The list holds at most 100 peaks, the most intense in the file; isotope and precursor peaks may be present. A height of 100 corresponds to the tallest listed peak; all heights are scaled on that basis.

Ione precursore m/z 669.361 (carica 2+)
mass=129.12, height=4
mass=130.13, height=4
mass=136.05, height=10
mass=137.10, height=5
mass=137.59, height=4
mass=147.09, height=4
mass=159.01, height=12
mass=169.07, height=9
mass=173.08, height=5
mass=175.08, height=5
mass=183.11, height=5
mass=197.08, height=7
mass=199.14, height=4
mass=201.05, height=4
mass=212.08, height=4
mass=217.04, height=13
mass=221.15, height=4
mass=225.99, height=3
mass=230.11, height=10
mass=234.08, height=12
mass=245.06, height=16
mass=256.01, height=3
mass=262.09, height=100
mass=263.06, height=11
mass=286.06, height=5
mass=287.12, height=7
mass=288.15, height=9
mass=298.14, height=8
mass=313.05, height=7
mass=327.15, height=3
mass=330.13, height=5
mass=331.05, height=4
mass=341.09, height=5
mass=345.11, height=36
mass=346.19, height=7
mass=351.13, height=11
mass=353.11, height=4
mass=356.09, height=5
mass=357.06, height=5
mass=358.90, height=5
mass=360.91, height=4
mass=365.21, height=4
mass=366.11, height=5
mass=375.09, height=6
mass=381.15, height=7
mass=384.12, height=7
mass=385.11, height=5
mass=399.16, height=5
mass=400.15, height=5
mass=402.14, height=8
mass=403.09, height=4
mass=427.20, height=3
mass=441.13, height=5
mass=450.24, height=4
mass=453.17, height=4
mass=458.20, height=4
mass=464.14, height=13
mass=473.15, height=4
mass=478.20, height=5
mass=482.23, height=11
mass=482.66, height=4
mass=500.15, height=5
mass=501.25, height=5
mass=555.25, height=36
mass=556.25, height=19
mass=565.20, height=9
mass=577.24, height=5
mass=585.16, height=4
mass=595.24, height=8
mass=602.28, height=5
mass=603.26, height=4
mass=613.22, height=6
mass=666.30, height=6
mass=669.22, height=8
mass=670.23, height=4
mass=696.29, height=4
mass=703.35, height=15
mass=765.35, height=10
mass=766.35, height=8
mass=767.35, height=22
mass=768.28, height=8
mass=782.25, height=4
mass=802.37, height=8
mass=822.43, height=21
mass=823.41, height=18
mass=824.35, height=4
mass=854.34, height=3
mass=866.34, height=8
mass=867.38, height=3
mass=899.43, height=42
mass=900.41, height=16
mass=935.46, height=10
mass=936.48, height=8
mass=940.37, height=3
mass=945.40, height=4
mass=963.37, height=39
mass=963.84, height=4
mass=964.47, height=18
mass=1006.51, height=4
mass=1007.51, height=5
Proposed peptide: FNIPVTTTLM[+15.9949]GK, 99%
Modifications: oxidation on M10 | Elemental formula: C60H100N14O18S | Calculated mass: 1336.7061 Da | Cleavages seen: 9 of 11 | Taxon: Trichodesmium erythraeum
Ion assignments:
- y1+, 147.09
- y3+, 351.13
- y4+, 464.14
- y5+, 565.20
- y6+, 666.30
- y7+, 767.35
- y8+, 866.34
- y9+, 963.37
- y9++, 482.23
- b2+, 262.09
- b2-NH3+, 245.06
- b3-H2O+, 357.06
- a2+, 234.08
- y7+ isotope, 768.28
- y8+ isotope, 867.38

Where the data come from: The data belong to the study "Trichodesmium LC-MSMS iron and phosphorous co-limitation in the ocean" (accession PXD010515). organism=Trichodesmium erythraeum IMS101. Conditions of this sample: strain: IMS101. The digesting enzyme was trypsin. Instrument used: Orbitrap Fusion. Fragment masses are of low resolution, good to about 0.5 m/z.